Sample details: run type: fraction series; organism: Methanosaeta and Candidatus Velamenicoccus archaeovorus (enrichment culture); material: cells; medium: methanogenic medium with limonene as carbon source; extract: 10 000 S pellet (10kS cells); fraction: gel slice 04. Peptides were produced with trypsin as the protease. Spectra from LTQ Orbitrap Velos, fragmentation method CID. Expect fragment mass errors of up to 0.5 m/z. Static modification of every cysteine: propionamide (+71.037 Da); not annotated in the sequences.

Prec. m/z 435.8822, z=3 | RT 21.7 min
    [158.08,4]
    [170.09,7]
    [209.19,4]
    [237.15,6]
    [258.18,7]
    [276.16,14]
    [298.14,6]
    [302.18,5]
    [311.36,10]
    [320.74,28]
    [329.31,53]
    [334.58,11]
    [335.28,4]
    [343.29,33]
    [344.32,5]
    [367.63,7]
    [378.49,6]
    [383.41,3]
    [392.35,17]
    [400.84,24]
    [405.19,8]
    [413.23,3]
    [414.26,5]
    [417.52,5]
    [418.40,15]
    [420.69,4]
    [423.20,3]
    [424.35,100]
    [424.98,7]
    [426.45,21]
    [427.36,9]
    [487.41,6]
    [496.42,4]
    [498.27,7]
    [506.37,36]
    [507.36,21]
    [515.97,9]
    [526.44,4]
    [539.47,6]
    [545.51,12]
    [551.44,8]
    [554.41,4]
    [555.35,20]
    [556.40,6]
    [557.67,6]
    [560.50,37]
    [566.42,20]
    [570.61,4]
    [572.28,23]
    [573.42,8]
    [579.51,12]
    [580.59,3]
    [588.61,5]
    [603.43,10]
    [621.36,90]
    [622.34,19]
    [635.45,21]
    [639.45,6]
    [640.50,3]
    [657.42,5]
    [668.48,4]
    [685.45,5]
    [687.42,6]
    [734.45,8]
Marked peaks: y_2 = 276.16 | y_3 = 405.19 | y_4 = 506.37 | y_5 = 621.36 | y_5²⁺ = 311.36 | y_6 = 734.45 | y_8²⁺ = 496.42 | y_9²⁺ = 560.50 | b_4 = 572.28 | b_5 = 685.45 | b_5²⁺ = 343.29 | b_6²⁺ = 400.84 | b_8²⁺ = 515.97 | y_2-H2O = 258.18 | b_4-NH3 = 555.35 | b_4-NH3 isotope = 556.40 | b_4 isotope = 573.42 | y_5 isotope = 622.34
Peptide: WKQEIDTEEK
ID confidence: 99%
Not ruled out: none close
Modifications: none | Mass error: -0.1 ppm | Bond coverage: 7 of 9 | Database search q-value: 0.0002 | Observed mass: 1304.625 Da